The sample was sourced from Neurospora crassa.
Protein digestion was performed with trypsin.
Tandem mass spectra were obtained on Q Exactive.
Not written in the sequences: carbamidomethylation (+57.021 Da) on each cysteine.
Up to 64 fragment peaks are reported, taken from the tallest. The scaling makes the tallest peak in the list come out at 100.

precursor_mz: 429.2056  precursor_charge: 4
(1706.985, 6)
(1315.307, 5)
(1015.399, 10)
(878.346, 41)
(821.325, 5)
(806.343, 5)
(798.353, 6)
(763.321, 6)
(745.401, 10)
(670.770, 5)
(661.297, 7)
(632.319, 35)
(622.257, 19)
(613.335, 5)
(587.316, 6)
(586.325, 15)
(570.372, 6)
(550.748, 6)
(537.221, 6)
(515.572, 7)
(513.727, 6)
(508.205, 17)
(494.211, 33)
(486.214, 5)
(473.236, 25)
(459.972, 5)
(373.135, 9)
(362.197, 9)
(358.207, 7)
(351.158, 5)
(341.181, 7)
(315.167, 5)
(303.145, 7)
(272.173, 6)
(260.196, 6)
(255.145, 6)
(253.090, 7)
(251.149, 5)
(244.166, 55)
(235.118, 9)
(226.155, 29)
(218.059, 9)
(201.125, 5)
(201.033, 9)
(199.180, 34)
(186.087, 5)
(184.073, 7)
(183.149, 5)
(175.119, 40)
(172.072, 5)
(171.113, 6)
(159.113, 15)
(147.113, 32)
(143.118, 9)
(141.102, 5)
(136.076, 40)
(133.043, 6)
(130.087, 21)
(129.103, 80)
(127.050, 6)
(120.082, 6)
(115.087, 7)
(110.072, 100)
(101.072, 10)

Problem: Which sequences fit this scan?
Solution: LGCYRPEDHIDNPK - 99%

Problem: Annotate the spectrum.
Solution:
- y1, 147.113
- y2, 244.166
- y3, 358.207
- y4, 473.236
- y5, 586.325
- y6^2+, 362.197
- b2, 171.113
- b4, 494.211
- y1-H2O, 129.103
- y1-NH3, 130.087
- y2-H2O, 226.155
- y3-NH3, 341.181
- a2, 143.118
- a3, 303.145
- int. GCYR, 537.221
- imm. H, 110.072
- imm. C(cam), 133.043
- imm. Y, 136.076